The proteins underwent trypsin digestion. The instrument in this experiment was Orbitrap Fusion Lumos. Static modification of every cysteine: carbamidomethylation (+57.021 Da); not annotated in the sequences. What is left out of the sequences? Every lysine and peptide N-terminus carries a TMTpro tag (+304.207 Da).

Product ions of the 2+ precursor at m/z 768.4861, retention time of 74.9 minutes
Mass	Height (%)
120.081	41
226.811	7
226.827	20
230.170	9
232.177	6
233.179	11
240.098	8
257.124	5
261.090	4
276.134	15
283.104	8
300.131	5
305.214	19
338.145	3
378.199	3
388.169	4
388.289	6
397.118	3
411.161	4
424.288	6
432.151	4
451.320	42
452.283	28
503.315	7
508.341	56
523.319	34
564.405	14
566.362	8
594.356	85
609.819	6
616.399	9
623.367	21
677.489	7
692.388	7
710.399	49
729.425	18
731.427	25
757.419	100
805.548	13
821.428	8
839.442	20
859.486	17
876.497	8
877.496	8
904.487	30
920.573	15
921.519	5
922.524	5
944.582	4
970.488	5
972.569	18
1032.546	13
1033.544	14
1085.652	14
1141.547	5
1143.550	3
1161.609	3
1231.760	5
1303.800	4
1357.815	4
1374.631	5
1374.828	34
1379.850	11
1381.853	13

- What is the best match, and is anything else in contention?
  PTIN[+0.9840]QLIK
Confidence: 0.99

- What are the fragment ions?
  451.320 = y1+ | 731.427 = b4+ | 305.214 = intact tag | 972.569 = b6+ | 859.486 = b5+ | 920.573 = y5+ | 1085.652 = b7+ | 564.405 = y2+ | 805.548 = y4+ | 616.399 = b3+ | 677.489 = y3+ | 503.315 = b2+

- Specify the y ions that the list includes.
  y1, y2, y3, y4 and y5.

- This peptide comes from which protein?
  Small ribosomal subunit protein uS12 (rpsL, Q6MJ11), residues 2 to 9.

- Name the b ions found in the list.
  b2, b3, b4, b5, b6 and b7.

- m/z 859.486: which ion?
  m/z 859.486 is due to b5+, that is, the first 5 residues (PTINQ), charge 1+.